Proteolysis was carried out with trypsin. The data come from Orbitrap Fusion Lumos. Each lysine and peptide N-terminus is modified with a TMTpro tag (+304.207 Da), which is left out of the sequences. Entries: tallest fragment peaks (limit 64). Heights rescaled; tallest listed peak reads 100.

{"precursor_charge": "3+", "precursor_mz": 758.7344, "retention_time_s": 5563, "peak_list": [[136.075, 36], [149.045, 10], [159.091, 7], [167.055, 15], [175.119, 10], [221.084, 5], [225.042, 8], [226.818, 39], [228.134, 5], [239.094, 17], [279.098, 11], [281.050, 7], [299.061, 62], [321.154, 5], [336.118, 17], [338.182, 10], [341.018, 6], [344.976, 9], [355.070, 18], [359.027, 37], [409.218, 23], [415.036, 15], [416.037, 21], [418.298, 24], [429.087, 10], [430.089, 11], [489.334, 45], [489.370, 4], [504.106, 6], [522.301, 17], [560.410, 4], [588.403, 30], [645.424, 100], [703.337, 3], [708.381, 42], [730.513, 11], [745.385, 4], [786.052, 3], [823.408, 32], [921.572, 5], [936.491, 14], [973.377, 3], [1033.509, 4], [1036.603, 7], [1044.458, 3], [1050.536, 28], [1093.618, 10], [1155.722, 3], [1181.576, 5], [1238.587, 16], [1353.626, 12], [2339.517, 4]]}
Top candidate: LAVGLYDGMNLDWLAYR
Estimated confidence: 99%
Molecular formula: C99[13C]7H161N23[15N]2O28S | Precursor error: -1.1 ppm | Explained intensity: 61% | Bond coverage: 15 of 16 | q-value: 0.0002 | Order not fixed by the main ion series: L5-Y6
Interpreted peaks: immonium Y 136.075, immonium W 159.091, y1 175.119, int. NL 228.134, int. YD 279.098, y2-NH3 321.154, int. YDG 336.118, y2 338.182, y3 409.218, b1 418.298, b2 489.334, y4 522.301, a3 560.410, b3 588.403, b4 645.424, y5 708.381, y6 823.408, b6 921.572, y7 936.491, y8-NH3 1033.509, b7 1036.603, y8 1050.536, b8 1093.618, y9 1181.576, y10 1238.587, y11 1353.626